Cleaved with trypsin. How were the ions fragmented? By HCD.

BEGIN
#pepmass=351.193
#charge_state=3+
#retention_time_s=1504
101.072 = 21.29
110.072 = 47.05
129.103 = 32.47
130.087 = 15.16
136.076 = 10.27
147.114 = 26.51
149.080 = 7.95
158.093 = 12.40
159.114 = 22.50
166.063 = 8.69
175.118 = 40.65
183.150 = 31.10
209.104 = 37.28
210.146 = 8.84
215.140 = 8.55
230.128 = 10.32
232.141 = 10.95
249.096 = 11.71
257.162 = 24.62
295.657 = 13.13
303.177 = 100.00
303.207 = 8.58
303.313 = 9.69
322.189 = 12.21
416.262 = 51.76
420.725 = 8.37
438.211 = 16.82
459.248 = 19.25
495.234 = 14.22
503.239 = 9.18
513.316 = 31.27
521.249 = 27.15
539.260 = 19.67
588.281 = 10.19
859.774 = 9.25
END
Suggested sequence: AHTGATPIAGR (99%)
Modifications: none
Theoretical neutral mass: 1050.5570 Da
Share of listed intensity explained: 56%
Cleavages seen: 7 of 10
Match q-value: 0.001
Specificity: one end was not made by the enzyme
Residues the ladder does not order: A1-H2, T3-A5
Annotation:
y1: 175.118
y2: 232.141
y3: 303.177
y4: 416.262
y5: 513.316
y5++: 257.162
b2: 209.104
b5: 438.211
b6: 539.260
y1-NH3: 158.093
b6-H2O: 521.249
H immonium: 110.072